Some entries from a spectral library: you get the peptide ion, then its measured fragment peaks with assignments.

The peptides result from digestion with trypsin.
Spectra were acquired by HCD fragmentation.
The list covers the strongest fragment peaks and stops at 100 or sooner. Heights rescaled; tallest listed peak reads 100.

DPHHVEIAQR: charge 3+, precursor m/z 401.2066
- m/z 86.096 intensiteit 41.5 "Imm-L/I"
- m/z 88.039 intensiteit 6.1 "a1"
- m/z 102.055 intensiteit 10.4 "Imm-E"
- m/z 106.155 intensiteit 5.1
- m/z 110.071 intensiteit 30.3 "Imm-H"
- m/z 111.851 intensiteit 6.1
- m/z 112.087 intensiteit 5.5 "Imm-R-NH3"
- m/z 115.086 intensiteit 6.4
- m/z 129.094 intensiteit 5.6
- m/z 129.102 intensiteit 68.7
- m/z 130.086 intensiteit 19.1
- m/z 133.959 intensiteit 6.4
- m/z 136.076 intensiteit 10.9
- m/z 141.065 intensiteit 7.2
- m/z 147.112 intensiteit 36.1
- m/z 154.009 intensiteit 6.4
- m/z 158.093 intensiteit 15.6 "y1-NH3"
- m/z 159.112 intensiteit 8.1
- m/z 171.148 intensiteit 17.3
- m/z 173.127 intensiteit 15.9
- m/z 175.118 intensiteit 100.0 "y1"
- m/z 178.262 intensiteit 15.9
- m/z 181.131 intensiteit 10.8
- m/z 185.091 intensiteit 16.3 "a2"
- m/z 187.612 intensiteit 7.7 "y3++"
- m/z 195.074 intensiteit 8.4 "b2-H2O"
- m/z 197.128 intensiteit 11.6
- m/z 199.144 intensiteit 21.4
- m/z 200.545 intensiteit 6.8
- m/z 201.123 intensiteit 12.2
- m/z 204.134 intensiteit 19.0
- m/z 215.140 intensiteit 16.2
- m/z 224.040 intensiteit 9.9
- m/z 227.101 intensiteit 10.7
- m/z 235.118 intensiteit 26.5 "int PH"
- m/z 237.135 intensiteit 8.4 "int HV"
- m/z 237.159 intensiteit 10.6
- m/z 240.134 intensiteit 9.0
- m/z 244.099 intensiteit 8.2
- m/z 244.165 intensiteit 12.4
- m/z 246.181 intensiteit 9.0
- m/z 275.126 intensiteit 25.3 "int HH"
- m/z 286.150 intensiteit 13.6 "y2-NH3"
- m/z 288.200 intensiteit 9.4
- m/z 295.103 intensiteit 9.7
- m/z 300.648 intensiteit 20.8
- m/z 303.176 intensiteit 26.0 "y2"
- m/z 356.182 intensiteit 8.5
- m/z 357.186 intensiteit 11.1 "y3-NH3"
- m/z 363.108 intensiteit 8.7
- m/z 363.532 intensiteit 9.6
- m/z 368.716 intensiteit 10.1
- m/z 372.178 intensiteit 28.2 "int PHH"
- m/z 374.213 intensiteit 90.5 "y3"
- m/z 383.208 intensiteit 8.9
- m/z 383.725 intensiteit 15.3
- m/z 385.212 intensiteit 11.5
- m/z 391.730 intensiteit 8.5
- m/z 392.186 intensiteit 19.9
- m/z 392.731 intensiteit 9.2
- m/z 418.995 intensiteit 85.5
- m/z 426.736 intensiteit 16.5 "y7++"
- m/z 487.214 intensiteit 12.2 "b4"
- m/z 487.297 intensiteit 58.1 "y4"
- m/z 495.267 intensiteit 20.4 "y8++"
- m/z 556.322 intensiteit 15.4
- m/z 573.351 intensiteit 38.6
- m/z 586.277 intensiteit 9.2 "b5"
- m/z 598.324 intensiteit 22.1 "y5-H2O"
- m/z 603.309 intensiteit 27.4
- m/z 616.340 intensiteit 36.9 "y5"
- m/z 686.432 intensiteit 9.7
- m/z 702.379 intensiteit 11.5
- m/z 715.415 intensiteit 16.6 "y6"
- m/z 852.471 intensiteit 15.2 "y7"
- m/z 1139.819 intensiteit 10.1
Conf.: 0.99

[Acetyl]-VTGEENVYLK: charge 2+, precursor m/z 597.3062
- m/z 86.095 intensiteit 11.5 "Imm-L/I"
- m/z 86.105 intensiteit 1.6
- m/z 99.379 intensiteit 2.0
- m/z 110.071 intensiteit 4.9
- m/z 115.086 intensiteit 2.4
- m/z 120.079 intensiteit 3.5
- m/z 127.086 intensiteit 1.8
- m/z 129.101 intensiteit 10.5 "y1-H2O"
- m/z 130.086 intensiteit 4.9 "y1-NH3"
- m/z 136.074 intensiteit 8.3 "Imm-Y"
- m/z 141.065 intensiteit 10.2 "int TG-H2O"
- m/z 143.117 intensiteit 2.5
- m/z 147.112 intensiteit 16.7 "y1"
- m/z 159.075 intensiteit 26.5 "int TG"
- m/z 175.119 intensiteit 4.1
- m/z 178.249 intensiteit 6.8
- m/z 187.109 intensiteit 3.1
- m/z 199.180 intensiteit 12.0
- m/z 200.140 intensiteit 2.5
- m/z 201.124 intensiteit 4.7
- m/z 212.137 intensiteit 3.5
- m/z 213.123 intensiteit 12.9
- m/z 217.088 intensiteit 2.3
- m/z 227.179 intensiteit 4.5
- m/z 228.135 intensiteit 3.0
- m/z 229.118 intensiteit 5.9
- m/z 243.135 intensiteit 2.7 "b2"
- m/z 244.091 intensiteit 4.6 "int EN"
- m/z 245.076 intensiteit 2.8
- m/z 260.195 intensiteit 2.6 "y2"
- m/z 265.516 intensiteit 2.5
- m/z 272.160 intensiteit 100.0 "a3"
- m/z 300.156 intensiteit 16.0 "b3"
- m/z 310.175 intensiteit 22.9 "y5-NH3++"
- m/z 342.199 intensiteit 4.0
- m/z 359.119 intensiteit 10.4
- m/z 385.207 intensiteit 3.0
- m/z 414.203 intensiteit 3.7
- m/z 423.261 intensiteit 17.2 "y3"
- m/z 444.212 intensiteit 4.1
- m/z 472.204 intensiteit 10.5 "int EENV"
- m/z 509.259 intensiteit 2.9
- m/z 536.342 intensiteit 7.4
- m/z 543.238 intensiteit 3.2
- m/z 585.289 intensiteit 7.5
- m/z 595.295 intensiteit 2.7
- m/z 651.367 intensiteit 6.3
- m/z 652.395 intensiteit 7.4
- m/z 658.270 intensiteit 18.6
- m/z 659.283 intensiteit 6.2
- m/z 675.340 intensiteit 7.0
- m/z 709.399 intensiteit 11.5
- m/z 771.364 intensiteit 9.6 "b7"
- m/z 780.412 intensiteit 13.5
- m/z 788.428 intensiteit 3.8
- m/z 851.432 intensiteit 3.4
- m/z 877.428 intensiteit 10.4 "y7-NH3"
- m/z 894.455 intensiteit 81.2 "y7"
- m/z 894.769 intensiteit 2.3
- m/z 905.430 intensiteit 6.6
- m/z 909.489 intensiteit 3.8
- m/z 936.490 intensiteit 6.5
- m/z 988.547 intensiteit 5.4
- m/z 990.472 intensiteit 3.7
- m/z 1007.533 intensiteit 8.8
Conf.: 0.95

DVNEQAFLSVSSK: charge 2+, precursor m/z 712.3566
- m/z 103.426 intensiteit 3.3
- m/z 110.071 intensiteit 7.0
- m/z 120.080 intensiteit 6.9 "Imm-F"
- m/z 129.102 intensiteit 10.5 "y1-H2O"
- m/z 130.086 intensiteit 5.5 "y1-NH3"
- m/z 136.075 intensiteit 33.7
- m/z 143.118 intensiteit 5.2
- m/z 146.339 intensiteit 5.0
- m/z 147.112 intensiteit 16.3 "y1"
- m/z 150.040 intensiteit 4.3
- m/z 171.112 intensiteit 16.6
- m/z 173.109 intensiteit 5.2
- m/z 175.118 intensiteit 9.9
- m/z 176.973 intensiteit 4.9
- m/z 178.246 intensiteit 16.6
- m/z 178.265 intensiteit 9.0
- m/z 183.148 intensiteit 10.9
- m/z 185.164 intensiteit 6.7
- m/z 187.107 intensiteit 27.8 "a2"
- m/z 197.127 intensiteit 5.9
- m/z 201.123 intensiteit 8.9
- m/z 203.249 intensiteit 5.5
- m/z 211.144 intensiteit 11.3
- m/z 215.101 intensiteit 14.8 "b2"
- m/z 215.137 intensiteit 7.9
- m/z 223.105 intensiteit 7.8
- m/z 234.144 intensiteit 22.9 "y2"
- m/z 244.094 intensiteit 13.2
- m/z 251.101 intensiteit 11.0
- m/z 289.153 intensiteit 6.6
- m/z 298.175 intensiteit 7.7
- m/z 321.175 intensiteit 12.1 "y3"
- m/z 329.144 intensiteit 10.2 "b3"
- m/z 330.139 intensiteit 6.7
- m/z 334.175 intensiteit 7.8
- m/z 365.184 intensiteit 9.6
- m/z 398.111 intensiteit 5.7
- m/z 408.120 intensiteit 12.4
- m/z 436.115 intensiteit 16.8
- m/z 458.187 intensiteit 11.2 "b4"
- m/z 502.781 intensiteit 23.3
- m/z 507.273 intensiteit 12.8 "y5"
- m/z 575.320 intensiteit 7.9
- m/z 591.256 intensiteit 10.3
- m/z 610.293 intensiteit 19.5
- m/z 612.581 intensiteit 6.8
- m/z 620.361 intensiteit 11.7 "y6"
- m/z 622.235 intensiteit 6.0
- m/z 681.331 intensiteit 37.9
- m/z 703.310 intensiteit 8.8
- m/z 704.367 intensiteit 9.7
- m/z 760.403 intensiteit 10.7
- m/z 765.404 intensiteit 7.2
- m/z 767.429 intensiteit 22.4 "y7"
- m/z 794.415 intensiteit 38.9
- m/z 800.408 intensiteit 6.2
- m/z 838.460 intensiteit 22.6 "y8"
- m/z 907.499 intensiteit 12.7
- m/z 966.519 intensiteit 17.8 "y9"
- m/z 988.513 intensiteit 20.3
- m/z 1004.549 intensiteit 100.0
- m/z 1091.584 intensiteit 31.1
- m/z 1095.564 intensiteit 8.9 "y10"
- m/z 1209.601 intensiteit 10.5 "y11"
- m/z 1254.636 intensiteit 11.4
Conf.: 0.99

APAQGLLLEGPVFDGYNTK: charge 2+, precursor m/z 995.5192
- m/z 109.994 intensiteit 7.4
- m/z 110.071 intensiteit 8.1
- m/z 114.873 intensiteit 8.3
- m/z 120.081 intensiteit 9.8 "Imm-F"
- m/z 136.075 intensiteit 19.2 "Imm-Y"
- m/z 136.536 intensiteit 10.0
- m/z 142.400 intensiteit 9.5
- m/z 147.112 intensiteit 13.0 "y1"
- m/z 148.523 intensiteit 12.0
- m/z 159.091 intensiteit 11.2
- m/z 169.097 intensiteit 25.5 "b2"
- m/z 172.082 intensiteit 11.0
- m/z 178.250 intensiteit 47.6
- m/z 181.059 intensiteit 13.6
- m/z 185.165 intensiteit 15.5
- m/z 186.123 intensiteit 11.0
- m/z 204.754 intensiteit 14.9
- m/z 227.101 intensiteit 13.5
- m/z 240.135 intensiteit 21.2 "b3"
- m/z 245.130 intensiteit 15.1
- m/z 248.159 intensiteit 15.7 "y2"
- m/z 281.125 intensiteit 15.1
- m/z 284.196 intensiteit 15.2 "int GLL"
- m/z 294.182 intensiteit 19.8
- m/z 297.155 intensiteit 35.0 "int PAQ"
- m/z 344.194 intensiteit 15.2 "y3-H2O"
- m/z 354.176 intensiteit 16.3 "int PAQG"
- m/z 362.203 intensiteit 25.6 "y3"
- m/z 368.192 intensiteit 27.0 "b4"
- m/z 439.266 intensiteit 17.1
- m/z 467.263 intensiteit 27.2 "int PAQGL"
- m/z 493.279 intensiteit 15.4
- m/z 510.304 intensiteit 27.8 "a6"
- m/z 520.274 intensiteit 45.9
- m/z 538.297 intensiteit 31.5 "b6"
- m/z 582.287 intensiteit 59.9 "y5"
- m/z 637.300 intensiteit 15.8
- m/z 651.389 intensiteit 18.8 "b7"
- m/z 697.323 intensiteit 29.0 "y6"
- m/z 805.129 intensiteit 16.9
- m/z 844.385 intensiteit 37.2 "y7"
- m/z 893.505 intensiteit 26.0 "b9"
- m/z 926.572 intensiteit 17.3
- m/z 964.306 intensiteit 17.3
- m/z 986.476 intensiteit 17.4
- m/z 1040.509 intensiteit 39.8 "y9"
- m/z 1097.522 intensiteit 100.0 "y10"
- m/z 1099.517 intensiteit 19.7
- m/z 1167.554 intensiteit 24.3
- m/z 1208.549 intensiteit 22.7 "y11-H2O"
- m/z 1209.554 intensiteit 27.7 "y11-NH3"
- m/z 1226.565 intensiteit 58.6 "y11"
- m/z 1247.648 intensiteit 15.1
- m/z 1273.099 intensiteit 14.7
- m/z 1339.644 intensiteit 62.2 "y12"
- m/z 1452.721 intensiteit 43.8 "y13"
- m/z 1453.744 intensiteit 43.4
- m/z 1622.848 intensiteit 21.8 "y15"
- m/z 1623.831 intensiteit 27.2
Conf.: 0.99